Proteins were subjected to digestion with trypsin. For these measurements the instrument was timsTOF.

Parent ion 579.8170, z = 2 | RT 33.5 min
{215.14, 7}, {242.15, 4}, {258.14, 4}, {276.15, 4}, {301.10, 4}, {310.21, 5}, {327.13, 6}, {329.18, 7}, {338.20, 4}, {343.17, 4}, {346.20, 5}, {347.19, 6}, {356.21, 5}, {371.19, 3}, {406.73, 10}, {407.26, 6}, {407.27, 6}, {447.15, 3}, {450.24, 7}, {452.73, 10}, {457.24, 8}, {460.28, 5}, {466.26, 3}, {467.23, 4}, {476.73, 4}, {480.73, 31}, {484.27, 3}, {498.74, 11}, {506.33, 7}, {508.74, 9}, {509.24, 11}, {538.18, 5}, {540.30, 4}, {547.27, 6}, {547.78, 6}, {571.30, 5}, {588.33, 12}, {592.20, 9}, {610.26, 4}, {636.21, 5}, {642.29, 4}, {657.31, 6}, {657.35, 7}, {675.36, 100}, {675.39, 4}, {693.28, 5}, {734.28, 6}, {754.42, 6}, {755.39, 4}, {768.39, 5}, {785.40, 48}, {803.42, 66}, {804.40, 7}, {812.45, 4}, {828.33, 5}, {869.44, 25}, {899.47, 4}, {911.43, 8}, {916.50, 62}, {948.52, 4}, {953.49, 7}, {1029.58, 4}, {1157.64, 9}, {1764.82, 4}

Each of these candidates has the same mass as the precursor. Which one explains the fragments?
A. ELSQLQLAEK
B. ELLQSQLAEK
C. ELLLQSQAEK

It's B: ELLQSQLAEK.

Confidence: near certain
Interpreted peaks:
* 675.36 = y6
* 803.42 = y7
* 916.50 = y8
* 785.40 = y7-H2O
* 588.33 = y5
* 457.24 = int. LQSQ
* 450.24 = y8-NH3^2
* 215.14 = a2
* 657.35 = y6-H2O
* 329.18 = y3-H2O
* 347.19 = y3
* 356.21 = b3
* 571.30 = b5
* 460.28 = y4
* 276.15 = y2
* 338.20 = b3-H2O
* 899.47 = y8-NH3
* 1029.58 = y9
* 258.14 = y2-H2O
* 812.45 = b7
* 242.15 = int. LQ
* 484.27 = b4
* 466.26 = b4-H2O